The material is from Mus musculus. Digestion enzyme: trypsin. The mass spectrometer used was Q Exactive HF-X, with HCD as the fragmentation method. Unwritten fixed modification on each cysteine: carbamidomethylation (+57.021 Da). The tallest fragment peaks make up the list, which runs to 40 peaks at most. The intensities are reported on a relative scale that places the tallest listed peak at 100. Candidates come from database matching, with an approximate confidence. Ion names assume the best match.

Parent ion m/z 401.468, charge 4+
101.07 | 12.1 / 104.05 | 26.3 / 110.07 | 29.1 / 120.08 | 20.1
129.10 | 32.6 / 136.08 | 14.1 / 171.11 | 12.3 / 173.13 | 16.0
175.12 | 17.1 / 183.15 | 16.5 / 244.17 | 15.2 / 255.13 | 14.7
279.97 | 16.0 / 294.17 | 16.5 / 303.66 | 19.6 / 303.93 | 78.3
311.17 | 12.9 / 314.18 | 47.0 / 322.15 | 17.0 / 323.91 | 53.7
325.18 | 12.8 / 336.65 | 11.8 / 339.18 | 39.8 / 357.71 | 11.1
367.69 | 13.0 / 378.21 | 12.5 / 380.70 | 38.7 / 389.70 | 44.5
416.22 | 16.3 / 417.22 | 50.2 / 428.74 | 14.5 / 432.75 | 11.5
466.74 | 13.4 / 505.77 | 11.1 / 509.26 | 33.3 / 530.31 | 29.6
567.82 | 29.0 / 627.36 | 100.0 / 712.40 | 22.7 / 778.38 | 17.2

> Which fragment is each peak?
175.12 y1 +R; 417.22 y3 +QN; 530.31 y4 +L; 627.36 y5 +P; 314.18 y5(2+); 294.17 b2 +RH; 509.26 b4 +SQ; 255.13 b4(2+); 303.66 b5(2+) +P; 339.18 b6(2+) +A; 389.70 b7(2+) +T; 380.70 b7-H2O(2+); 101.07 immonium Q; 110.07 immonium H

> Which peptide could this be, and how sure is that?
1. RHSQPATPTPLQNR 99%